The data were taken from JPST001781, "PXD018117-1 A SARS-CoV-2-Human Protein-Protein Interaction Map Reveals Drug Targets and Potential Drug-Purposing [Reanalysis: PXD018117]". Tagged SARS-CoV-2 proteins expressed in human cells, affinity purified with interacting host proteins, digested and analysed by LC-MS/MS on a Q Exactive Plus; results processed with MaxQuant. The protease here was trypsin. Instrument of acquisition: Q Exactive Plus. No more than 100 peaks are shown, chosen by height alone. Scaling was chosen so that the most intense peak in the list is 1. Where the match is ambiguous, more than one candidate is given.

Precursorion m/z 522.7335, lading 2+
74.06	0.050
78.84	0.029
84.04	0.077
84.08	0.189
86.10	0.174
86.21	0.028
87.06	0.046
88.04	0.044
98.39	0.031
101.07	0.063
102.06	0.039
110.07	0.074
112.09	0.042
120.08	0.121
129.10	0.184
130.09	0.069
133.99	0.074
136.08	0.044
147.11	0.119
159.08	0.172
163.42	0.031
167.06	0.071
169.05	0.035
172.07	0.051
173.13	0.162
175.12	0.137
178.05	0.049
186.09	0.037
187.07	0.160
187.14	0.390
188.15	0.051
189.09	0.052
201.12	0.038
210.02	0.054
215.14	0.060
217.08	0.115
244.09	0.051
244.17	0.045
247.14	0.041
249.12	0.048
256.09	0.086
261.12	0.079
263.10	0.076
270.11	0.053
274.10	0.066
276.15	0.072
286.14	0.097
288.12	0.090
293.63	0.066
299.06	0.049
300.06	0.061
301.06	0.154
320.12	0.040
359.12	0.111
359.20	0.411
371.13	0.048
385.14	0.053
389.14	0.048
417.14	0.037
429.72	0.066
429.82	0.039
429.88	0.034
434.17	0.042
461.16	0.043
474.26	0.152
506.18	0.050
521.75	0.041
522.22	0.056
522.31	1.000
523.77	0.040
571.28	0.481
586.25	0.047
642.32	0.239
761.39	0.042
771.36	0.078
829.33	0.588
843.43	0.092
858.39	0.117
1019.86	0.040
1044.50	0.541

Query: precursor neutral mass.
Neutral mass = 2 × (m/z − 1.00728) = 1043.452 Da.

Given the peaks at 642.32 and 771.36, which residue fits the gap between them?
Here the gap is 129.04, a match for glutamate (E) with its residue mass of 129.04.

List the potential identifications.
DASEAPDPSR, probability 0.99

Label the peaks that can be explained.
84.04 immonium E-H2O | 88.04 a1 | 102.06 immonium E | 112.09 immonium R-NH3 | 159.08 a2 | 175.12 y1 | 187.07 b2 | 256.09 b3-H2O | 270.11 int(ASE-H2O) | 274.10 b3 | 286.14 y5^2+ | 288.12 int(ASE) | 359.20 y3 | 385.14 b4-H2O | 571.28 y5 | 642.32 y6 | 771.36 y7 | 858.39 y8

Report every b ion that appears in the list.
b2 and b3.

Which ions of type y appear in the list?
y1, y3, y5, y6, y7 and y8.

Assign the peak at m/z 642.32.
mz=642.32; ion=y6; description=the last 6 residues (APDPSR), charge 1+

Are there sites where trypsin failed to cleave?
No, none.